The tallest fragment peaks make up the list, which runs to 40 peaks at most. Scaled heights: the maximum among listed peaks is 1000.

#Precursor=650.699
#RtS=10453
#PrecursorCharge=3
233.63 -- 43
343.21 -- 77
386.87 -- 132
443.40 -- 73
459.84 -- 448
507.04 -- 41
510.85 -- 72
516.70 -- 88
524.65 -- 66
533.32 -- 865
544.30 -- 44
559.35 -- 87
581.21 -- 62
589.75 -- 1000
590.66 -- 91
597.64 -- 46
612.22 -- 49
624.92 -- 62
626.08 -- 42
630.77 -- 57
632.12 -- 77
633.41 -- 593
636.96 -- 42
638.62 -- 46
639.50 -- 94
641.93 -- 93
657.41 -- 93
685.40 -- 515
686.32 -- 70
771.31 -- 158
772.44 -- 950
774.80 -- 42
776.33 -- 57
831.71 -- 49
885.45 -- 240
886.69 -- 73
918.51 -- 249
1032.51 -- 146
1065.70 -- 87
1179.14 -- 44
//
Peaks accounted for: b9++ 589.75, y6+ 772.44, b8++ 533.32, b10++ 633.41, y5+ 685.40, b7++ 459.84, b7+ 918.51, y7+ 885.45, b6+ 771.31, y8+ 1032.51, y6++ 386.87, b5+ 657.41, y8++ 516.70, b8+ 1065.70, y5++ 343.21, y7++ 443.40, y5+ iso1 686.32, b13++ 831.71, b4+ 544.30
Putative IDs: {"[TMT6plex]-AGSVLNFFISPWLNR": "firm"}
PTMs: a TMT 6/10/11-plex tag on the N-terminus | Monoisotopic mass: 1949.0726 Da | Intensity explained: 82% | Backbone bonds with an ion: 8 of 14 | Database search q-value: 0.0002 | Protein match: Lysosomal dipeptide transporter MFSD1 (PAPYR_8479, A0ABQ8UDY7) | Location: 166-180 | Organism: Paratrimastix pyriformis | Neutral mass: 1949.075 Da | Order not fixed by the main ion series: A1-V4, P11-L13, N14-R15

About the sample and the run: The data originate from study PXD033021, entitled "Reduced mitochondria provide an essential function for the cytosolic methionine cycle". Species: Paratrimastix pyriformis. Sample conditions: material: cells; tmt channels: differential centrifugation subcellular fractions (LOPIT). Protease for the digest: trypsin. Spectra were acquired by CID fragmentation; the instrument was Orbitrap Fusion. Fragment m/z values are accurate only to about 0.5.